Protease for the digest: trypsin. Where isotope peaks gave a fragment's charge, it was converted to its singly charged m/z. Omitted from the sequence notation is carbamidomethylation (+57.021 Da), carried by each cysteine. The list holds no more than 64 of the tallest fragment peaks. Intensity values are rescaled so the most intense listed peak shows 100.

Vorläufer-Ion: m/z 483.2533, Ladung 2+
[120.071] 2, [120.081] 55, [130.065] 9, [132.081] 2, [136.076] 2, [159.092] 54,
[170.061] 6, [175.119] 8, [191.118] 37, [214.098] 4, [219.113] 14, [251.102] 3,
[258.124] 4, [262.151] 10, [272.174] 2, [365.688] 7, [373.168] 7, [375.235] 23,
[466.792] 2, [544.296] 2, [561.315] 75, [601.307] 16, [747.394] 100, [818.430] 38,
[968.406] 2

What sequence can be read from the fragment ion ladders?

Precursor m/z = 483.2533, charge = 2+, neutral mass = 964.492 Da.

Stepping through the y ions from the C-terminus, beginning from water plus a proton (19.018):
y1 175.119: +156.101 = R
y2 262.151: +87.032 = S
y3 375.235: +113.084 = L/I
y4 561.315: +186.080 = W
y5 747.394: +186.079 = W
y6 818.430: +71.036 = A
MH+ minus the last y ion: 147.07 = F

The spectrum is assigned to FAWWLSR, calculated mass 964.492 Da. The ladders do not distinguish L from I.

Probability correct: 0.99
Ion assignments: y5 = 747.394, y4 = 561.315, Imm-F = 120.081, Imm-W = 159.092, y6 = 818.430, a2 = 191.118, y3 = 375.235, b2 = 219.113, y2 = 262.151, y1 = 175.119, WW internal = 373.168, y5-NH3(2+) = 365.688, AW internal = 258.124